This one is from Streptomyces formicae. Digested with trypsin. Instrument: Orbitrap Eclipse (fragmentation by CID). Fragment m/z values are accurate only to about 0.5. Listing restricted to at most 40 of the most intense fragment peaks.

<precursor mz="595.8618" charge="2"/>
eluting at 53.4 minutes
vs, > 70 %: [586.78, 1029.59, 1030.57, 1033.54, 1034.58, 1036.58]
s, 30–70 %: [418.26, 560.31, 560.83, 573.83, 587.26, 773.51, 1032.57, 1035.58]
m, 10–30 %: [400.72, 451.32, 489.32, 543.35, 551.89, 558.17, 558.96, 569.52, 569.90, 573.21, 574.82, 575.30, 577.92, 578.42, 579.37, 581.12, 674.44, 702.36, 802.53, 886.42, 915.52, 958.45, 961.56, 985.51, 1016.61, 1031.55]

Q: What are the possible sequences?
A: [TMTpro]-LAANQLTR - 99%

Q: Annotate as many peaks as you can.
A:
  586.78 prec-18(2+)
  773.51 y7
  418.26 b1
  560.31 b3
  1016.61 b7
  915.52 b6
  802.53 b5
  489.32 b2
  702.36 y6
  674.44 b4